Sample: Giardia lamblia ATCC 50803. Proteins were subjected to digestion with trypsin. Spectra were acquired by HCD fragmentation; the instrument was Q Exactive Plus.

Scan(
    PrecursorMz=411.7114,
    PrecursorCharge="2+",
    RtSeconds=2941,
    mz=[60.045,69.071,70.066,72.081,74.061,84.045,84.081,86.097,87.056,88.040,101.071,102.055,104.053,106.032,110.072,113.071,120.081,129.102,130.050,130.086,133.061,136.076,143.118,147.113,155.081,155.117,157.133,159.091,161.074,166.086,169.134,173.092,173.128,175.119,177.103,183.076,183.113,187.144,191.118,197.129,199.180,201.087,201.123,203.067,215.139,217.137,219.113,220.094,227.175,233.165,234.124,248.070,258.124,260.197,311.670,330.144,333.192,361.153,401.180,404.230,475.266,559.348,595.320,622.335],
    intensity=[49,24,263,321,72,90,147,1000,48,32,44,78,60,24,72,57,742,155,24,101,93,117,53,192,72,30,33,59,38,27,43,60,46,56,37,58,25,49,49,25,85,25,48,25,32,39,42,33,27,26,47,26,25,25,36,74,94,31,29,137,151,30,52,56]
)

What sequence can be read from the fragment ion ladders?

Precursor record: m/z 411.7114 | charge 2+ | neutral mass 821.408 Da.

y series, read from the C-terminus, beginning at water plus a proton (19.018):
y1 147.113: +128.095 = K
y2 333.192: +186.079 = W
y3 404.230: +71.038 = A
y4 475.266: +71.036 = A
y5 622.335: +147.069 = F
What is left from the last y ion to MH+: 200.08 = perhaps A + E (order unknown)

These singly charged ions give only part of the sequence: [200.08 Da]FAAWK.

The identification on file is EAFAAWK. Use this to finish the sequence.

EA weighs 200.080, for the gap of 200.08.
Peptide mass: 821.407 Da (calculated).

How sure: 99%
Identified fragments:
- 84.045: immonium E-H2O
- 84.081: immonium K-NH3
- 102.055: a1
- 120.081: immonium F
- 129.102: y1-H2O
- 130.086: y1-NH3
- 147.113: y1
- 159.091: immonium W
- 173.092: a2
- 183.076: b2-H2O
- 201.087: b2
- 311.670: y5 2+
- 330.144: b3-H2O
- 333.192: y2
- 401.180: b4-H2O
- 404.230: y3
- 475.266: y4
- 622.335: y5